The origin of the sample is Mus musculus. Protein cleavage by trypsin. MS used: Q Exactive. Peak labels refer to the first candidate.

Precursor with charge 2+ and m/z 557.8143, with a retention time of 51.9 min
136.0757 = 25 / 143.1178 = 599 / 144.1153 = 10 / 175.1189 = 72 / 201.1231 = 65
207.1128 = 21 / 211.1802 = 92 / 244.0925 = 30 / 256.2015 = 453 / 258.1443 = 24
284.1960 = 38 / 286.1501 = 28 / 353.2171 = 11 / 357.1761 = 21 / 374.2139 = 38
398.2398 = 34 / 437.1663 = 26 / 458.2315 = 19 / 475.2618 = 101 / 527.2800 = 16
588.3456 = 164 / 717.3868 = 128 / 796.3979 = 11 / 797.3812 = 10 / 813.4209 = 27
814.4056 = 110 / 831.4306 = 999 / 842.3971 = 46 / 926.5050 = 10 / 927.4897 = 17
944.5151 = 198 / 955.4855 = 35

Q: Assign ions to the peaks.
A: 175.1189 = y1, 374.2139 = y3, 475.2618 = y4, 588.3456 = y5, 717.3868 = y6, 831.4306 = y7, 944.5151 = y8, 284.1960 = b2, 398.2398 = b3, 527.2800 = b4, 286.1501 = y2-NH3, 458.2315 = y4-NH3, 813.4209 = y7-H2O, 814.4056 = y7-NH3, 926.5050 = y8-H2O, 927.4897 = y8-NH3, 143.1178 = a1, 256.2015 = a2, 244.0925 = NE internal, 357.1761 = INE internal

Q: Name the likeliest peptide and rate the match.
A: {"(cam)-LINELTAQR": "85%"}

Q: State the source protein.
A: Myosin-1 (Myh1, Q5SX40), residues 1276 to 1284 (shared; other genes: 1).

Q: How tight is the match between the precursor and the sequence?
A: A theoretical m/z of 557.8144 puts the error at -0.2 ppm.

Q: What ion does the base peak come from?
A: The ion at m/z 831.4306 is y7, corresponding to the last 7 residues (NELTAQR), charge 1+.